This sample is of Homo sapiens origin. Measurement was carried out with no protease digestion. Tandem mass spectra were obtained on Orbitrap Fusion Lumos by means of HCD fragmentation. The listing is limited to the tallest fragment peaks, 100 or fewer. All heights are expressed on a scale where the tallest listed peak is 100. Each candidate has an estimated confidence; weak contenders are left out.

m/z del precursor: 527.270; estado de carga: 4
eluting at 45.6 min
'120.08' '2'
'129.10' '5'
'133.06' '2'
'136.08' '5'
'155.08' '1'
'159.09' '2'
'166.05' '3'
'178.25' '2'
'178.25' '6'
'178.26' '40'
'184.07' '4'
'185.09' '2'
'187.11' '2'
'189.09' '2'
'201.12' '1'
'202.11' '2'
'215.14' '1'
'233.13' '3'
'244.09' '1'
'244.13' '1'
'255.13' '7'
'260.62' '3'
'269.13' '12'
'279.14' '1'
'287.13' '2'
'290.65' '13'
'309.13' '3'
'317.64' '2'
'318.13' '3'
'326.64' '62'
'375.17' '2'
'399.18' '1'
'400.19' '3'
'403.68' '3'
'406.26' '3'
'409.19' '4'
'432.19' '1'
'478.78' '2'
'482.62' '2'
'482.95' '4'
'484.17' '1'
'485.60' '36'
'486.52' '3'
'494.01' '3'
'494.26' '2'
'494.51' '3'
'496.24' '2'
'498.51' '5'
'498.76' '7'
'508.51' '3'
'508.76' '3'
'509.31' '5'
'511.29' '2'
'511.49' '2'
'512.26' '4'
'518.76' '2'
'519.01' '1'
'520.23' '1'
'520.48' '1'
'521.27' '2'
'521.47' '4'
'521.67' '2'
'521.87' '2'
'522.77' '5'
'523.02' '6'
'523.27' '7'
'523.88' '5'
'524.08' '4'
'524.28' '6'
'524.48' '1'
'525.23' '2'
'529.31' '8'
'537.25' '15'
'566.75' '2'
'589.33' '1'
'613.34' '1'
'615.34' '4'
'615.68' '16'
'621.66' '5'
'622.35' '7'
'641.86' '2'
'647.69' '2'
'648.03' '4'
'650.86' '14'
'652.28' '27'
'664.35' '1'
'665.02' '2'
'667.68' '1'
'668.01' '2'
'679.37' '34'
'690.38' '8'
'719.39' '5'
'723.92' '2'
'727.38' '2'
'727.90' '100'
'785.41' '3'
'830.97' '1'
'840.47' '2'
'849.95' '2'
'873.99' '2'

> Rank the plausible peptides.
DQRHDPGGWTVIQRRLDG
Match confidence: confident, 99%
Alternatives: none

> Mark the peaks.
y(8) 2+ 478.78; y(9) 2+ 529.31; y(10) 2+ 622.35; y(11) 2+ 650.86; y(12) 2+ 679.37; y(13) 2+ 727.90; y(13) 3+ 485.60; y(14) 2+ 785.41; y(16) 3+ 621.66; y(17) 3+ 664.35; y(17) 4+ 498.51; b(2) 244.09; b(3) 400.19; b(4) 537.25; b(4) 2+ 269.13; b(5) 652.28; b(5) 2+ 326.64; b(6) 2+ 375.17; b(7) 2+ 403.68; b(8) 2+ 432.19; b(9) 2+ 525.23; y(6)-NH3 727.38; y(7)-NH3 840.47; y(10)-H2O 2+ 613.34; y(11)-H2O 2+ 641.86; y(13)-NH3 2+ 719.39; b(4)-NH3 520.23; b(4)-NH3 2+ 260.62; b(5)-H2O 2+ 317.64; b(5)-NH3 2+ 318.13; b(10)-H2O 2+ 566.75; p-H2O 4+ 522.77; p-NH3 4+ 523.02; internal PG 155.08; internal TV 201.12; internal RHD 409.19; Imm-W 159.09; y(17) 4+ isotope 498.76; p-NH3 4+ isotope 523.27